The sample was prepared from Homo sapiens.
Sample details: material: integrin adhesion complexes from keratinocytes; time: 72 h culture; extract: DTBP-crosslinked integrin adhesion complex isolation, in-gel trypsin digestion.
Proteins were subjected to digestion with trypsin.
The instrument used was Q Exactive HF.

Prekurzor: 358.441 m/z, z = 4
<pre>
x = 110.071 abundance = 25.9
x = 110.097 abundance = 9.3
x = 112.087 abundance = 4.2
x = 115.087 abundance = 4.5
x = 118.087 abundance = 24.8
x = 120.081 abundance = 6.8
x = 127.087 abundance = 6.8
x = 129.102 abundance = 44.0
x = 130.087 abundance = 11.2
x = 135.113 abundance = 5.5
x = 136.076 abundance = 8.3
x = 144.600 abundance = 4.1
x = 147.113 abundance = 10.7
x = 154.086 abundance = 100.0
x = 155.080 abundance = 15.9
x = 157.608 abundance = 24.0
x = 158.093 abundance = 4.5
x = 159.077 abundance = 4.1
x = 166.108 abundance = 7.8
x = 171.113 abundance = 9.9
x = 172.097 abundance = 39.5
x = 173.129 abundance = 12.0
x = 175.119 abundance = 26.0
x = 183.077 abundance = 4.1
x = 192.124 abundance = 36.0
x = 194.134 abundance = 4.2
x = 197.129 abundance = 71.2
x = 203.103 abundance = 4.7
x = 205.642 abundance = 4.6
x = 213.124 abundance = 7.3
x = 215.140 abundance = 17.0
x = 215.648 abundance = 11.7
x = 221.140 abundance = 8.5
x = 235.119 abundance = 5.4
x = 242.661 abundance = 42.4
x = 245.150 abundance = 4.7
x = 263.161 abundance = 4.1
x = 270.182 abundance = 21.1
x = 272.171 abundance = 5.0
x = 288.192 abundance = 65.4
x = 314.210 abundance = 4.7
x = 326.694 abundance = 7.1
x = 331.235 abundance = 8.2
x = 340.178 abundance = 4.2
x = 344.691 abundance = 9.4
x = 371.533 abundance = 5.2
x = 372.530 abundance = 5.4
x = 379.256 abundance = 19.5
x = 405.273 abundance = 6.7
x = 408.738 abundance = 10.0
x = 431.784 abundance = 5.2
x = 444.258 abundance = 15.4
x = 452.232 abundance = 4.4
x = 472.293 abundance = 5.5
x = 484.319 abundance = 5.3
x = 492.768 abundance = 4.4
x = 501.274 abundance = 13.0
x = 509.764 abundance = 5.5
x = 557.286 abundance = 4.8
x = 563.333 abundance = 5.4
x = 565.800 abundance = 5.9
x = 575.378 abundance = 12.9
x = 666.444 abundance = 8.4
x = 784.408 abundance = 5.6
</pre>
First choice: QATENAKEEVRR
ID confidence: 90%
Mods: none
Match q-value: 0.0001
Protein match: Elongation factor 1-gamma (EEF1G, P26641)
Location: 126-137
Taxon: Homo sapiens
Residues the ladder does not order: Q1-T3, V10-R11
Identified fragments: 175.12 is y1, 444.26 is y7 2+, 501.27 is y8 2+, 215.65 is y3 2+, 408.74 is y6 2+, 344.69 is y5 2+, 565.80 is y9 2+, 557.29 is y9-NH3 2+, 158.09 is y1-NH3, 492.77 is y8-NH3 2+, 112.09 is imm(R-NH3), 183.08 is b2-NH3